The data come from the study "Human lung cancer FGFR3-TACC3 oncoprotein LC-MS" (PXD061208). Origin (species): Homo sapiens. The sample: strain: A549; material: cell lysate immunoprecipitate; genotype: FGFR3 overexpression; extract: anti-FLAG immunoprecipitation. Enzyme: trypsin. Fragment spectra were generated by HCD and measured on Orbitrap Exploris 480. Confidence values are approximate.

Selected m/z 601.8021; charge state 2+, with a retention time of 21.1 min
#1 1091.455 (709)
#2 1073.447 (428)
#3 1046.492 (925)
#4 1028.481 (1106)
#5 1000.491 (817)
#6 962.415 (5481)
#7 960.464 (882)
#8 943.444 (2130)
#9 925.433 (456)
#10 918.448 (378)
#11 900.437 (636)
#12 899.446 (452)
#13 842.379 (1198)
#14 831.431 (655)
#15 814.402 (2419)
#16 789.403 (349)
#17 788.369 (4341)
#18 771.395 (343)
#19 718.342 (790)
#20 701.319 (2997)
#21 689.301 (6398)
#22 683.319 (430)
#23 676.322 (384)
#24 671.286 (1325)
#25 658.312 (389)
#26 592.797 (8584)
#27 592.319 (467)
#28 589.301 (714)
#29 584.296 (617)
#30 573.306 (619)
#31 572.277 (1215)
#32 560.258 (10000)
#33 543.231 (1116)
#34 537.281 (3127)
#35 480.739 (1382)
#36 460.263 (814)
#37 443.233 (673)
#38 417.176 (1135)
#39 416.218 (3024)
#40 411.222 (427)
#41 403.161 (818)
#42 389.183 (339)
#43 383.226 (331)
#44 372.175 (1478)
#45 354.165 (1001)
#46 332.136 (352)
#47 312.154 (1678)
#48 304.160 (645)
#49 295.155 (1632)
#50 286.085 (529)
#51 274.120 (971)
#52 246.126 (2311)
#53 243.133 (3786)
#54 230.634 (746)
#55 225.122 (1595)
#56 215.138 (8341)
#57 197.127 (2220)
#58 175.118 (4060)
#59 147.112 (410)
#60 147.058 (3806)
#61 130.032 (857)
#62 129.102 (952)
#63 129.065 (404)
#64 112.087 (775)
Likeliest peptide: ELEIEERER
Estimated probability: 99%
Modifications: none | Chemical formula: C49H83N15O20 | Monoisotopic mass: 1201.5939 Da | Intensity explained: 50% | Cleavages seen: 8 of 8 | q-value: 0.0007 | Protein match: Eukaryotic translation initiation factor 3 subunit A (EIF3A, Q14152) | Location: 862-870 | Taxon: Homo sapiens | Measured neutral mass: 1201.590 Da | Stretches of unproven order: none
Assignments: {"R-NH3 immonium": 112.087, "y1": 175.118, "a2": 215.138, "b2-H2O": 225.122, "b2": 243.133, "y4++": 295.155, "y2": 304.160, "b3-H2O": 354.165, "b3": 372.175, "y6++": 416.218, "y3-NH3": 443.233, "y3": 460.263, "y7++": 480.739, "y8++": 537.281, "y4-NH3": 572.277, "y4": 589.301, "precursor-H2O++": 592.797, "y5-NH3": 701.319, "y5": 718.342, "y6-NH3": 814.402, "y6": 831.431, "b7": 899.446, "y7-NH3": 943.444, "y7": 960.464, "a8": 1000.491, "b8": 1028.481}